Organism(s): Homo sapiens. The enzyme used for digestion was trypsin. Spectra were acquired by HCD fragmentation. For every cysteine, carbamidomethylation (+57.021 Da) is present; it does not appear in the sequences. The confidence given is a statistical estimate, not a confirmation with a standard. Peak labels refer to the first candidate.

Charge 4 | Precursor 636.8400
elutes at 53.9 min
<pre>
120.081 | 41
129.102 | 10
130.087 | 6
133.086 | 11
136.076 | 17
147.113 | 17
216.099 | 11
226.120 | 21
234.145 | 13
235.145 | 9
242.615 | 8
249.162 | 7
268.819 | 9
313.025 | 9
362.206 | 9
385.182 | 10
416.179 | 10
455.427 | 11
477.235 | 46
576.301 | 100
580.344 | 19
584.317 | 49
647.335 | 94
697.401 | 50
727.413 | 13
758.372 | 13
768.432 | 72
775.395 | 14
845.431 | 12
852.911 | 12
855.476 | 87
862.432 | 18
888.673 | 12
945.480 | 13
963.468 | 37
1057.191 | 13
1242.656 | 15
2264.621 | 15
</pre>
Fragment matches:
| m/z | ion |
|---|---|
| 120.081 | immonium F |
| 129.102 | y1-H2O |
| 130.087 | y1-NH3 |
| 147.113 | y1 |
| 216.099 | SQ internal |
| 226.120 | PQ internal |
| 234.145 | y2 |
| 362.206 | y3 |
| 477.235 | y4 |
| 576.301 | y5 |
| 580.344 | PQIVAA internal |
| 584.317 | b5 |
| 647.335 | y6 |
| 697.401 | b6 |
| 758.372 | y7-NH3 |
| 768.432 | b7 |
| 775.395 | y7 |
| 845.431 | y16++ |
| 855.476 | b8 |
| 862.432 | y8 |
| 945.480 | y9-H2O |
| 963.468 | y9 |
Assignment: NRLEALASPQIVAAFTSQAVDQSK
Match confidence: 0.99
PTMs: none
Molecular formula: C110H182N32O37
Calculated mass: 2543.3344 Da
Precursor error: -1.4 ppm
Intensity explained: 81%
Organism: Homo sapiens